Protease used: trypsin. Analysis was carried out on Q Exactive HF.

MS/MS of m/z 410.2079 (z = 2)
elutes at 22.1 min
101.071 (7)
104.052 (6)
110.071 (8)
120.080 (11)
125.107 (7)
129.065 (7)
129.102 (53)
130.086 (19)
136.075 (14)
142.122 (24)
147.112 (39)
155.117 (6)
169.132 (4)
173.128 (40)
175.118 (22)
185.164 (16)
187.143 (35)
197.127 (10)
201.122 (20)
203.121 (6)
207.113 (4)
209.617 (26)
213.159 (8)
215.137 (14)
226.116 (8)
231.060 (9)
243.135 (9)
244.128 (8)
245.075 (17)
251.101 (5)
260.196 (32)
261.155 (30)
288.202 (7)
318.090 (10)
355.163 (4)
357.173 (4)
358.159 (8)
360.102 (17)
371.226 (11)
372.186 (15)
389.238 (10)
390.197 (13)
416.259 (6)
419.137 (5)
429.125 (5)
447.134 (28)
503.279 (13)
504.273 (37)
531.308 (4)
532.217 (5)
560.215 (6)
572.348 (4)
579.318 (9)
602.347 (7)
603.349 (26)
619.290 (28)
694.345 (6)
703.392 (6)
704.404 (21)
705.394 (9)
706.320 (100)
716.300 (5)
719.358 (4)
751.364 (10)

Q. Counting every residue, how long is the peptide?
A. It has 7 residues.

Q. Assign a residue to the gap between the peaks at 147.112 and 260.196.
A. A gap of 113.084 fits leucine or isoleucine (L/I), residue mass 113.084.

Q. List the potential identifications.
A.
* LSDDELK 0.99

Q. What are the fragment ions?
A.
- y6, 706.320
- y1-18, 129.102
- a2, 173.128
- y1, 147.112
- y2, 260.196
- internal SDDE, 447.134
- y5, 619.290
- b2, 201.122
- y1-17, 130.086
- internal DDE, 360.102
- y3-18, 371.226
- y3, 389.238
- internal SDD, 318.090
- internal DEL, 358.159
- b5, 560.215